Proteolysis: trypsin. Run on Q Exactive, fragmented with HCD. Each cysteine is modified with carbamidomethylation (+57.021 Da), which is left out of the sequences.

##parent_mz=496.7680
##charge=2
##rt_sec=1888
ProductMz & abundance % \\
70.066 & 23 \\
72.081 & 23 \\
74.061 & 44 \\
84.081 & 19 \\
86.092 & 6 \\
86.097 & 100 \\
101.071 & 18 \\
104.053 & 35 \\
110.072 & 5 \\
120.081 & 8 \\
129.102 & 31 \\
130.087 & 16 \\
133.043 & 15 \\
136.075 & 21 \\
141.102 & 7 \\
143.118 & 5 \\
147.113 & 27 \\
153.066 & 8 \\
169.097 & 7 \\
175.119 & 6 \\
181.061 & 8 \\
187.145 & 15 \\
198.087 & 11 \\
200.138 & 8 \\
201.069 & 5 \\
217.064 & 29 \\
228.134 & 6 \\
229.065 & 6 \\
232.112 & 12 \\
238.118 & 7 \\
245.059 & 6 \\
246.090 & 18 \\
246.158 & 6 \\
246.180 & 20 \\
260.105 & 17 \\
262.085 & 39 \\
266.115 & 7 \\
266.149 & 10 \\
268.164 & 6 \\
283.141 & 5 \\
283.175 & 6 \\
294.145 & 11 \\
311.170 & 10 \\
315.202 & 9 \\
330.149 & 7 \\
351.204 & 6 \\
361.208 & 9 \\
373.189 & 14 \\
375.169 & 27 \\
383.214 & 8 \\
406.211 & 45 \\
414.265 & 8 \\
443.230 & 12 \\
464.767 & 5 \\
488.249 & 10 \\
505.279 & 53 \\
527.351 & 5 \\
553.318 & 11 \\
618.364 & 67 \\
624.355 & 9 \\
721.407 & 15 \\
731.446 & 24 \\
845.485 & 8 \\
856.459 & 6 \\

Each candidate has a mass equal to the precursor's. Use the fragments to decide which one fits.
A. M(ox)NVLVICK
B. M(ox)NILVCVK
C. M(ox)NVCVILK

M(ox)NILVCVK, option B. Matched b and y ions per candidate: 4 for A, 10 for B and 4 for C.

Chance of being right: 99%
What each peak is:
- 147.11: y1
- 246.18: y2
- 406.21: y3
- 505.28: y4
- 618.36: y5
- 731.45: y6
- 845.49: y7
- 262.09: b2
- 375.17: b3
- 488.25: b4
- 129.10: y1-18
- 130.09: y1-17
- 198.09: b2-64
- 245.06: b2-17
- 311.17: b3-64
- 464.77: precursor-64^2
- 200.14: int NI-28
- 228.13: int NI
- 232.11: int VC-28
- 260.11: int VC
- 373.19: int LVC
- 72.08: V immonium
- 84.08: K-17 immonium
- 86.10: L/I immonium
- 104.05: M immonium
- 133.04: C(cam) immonium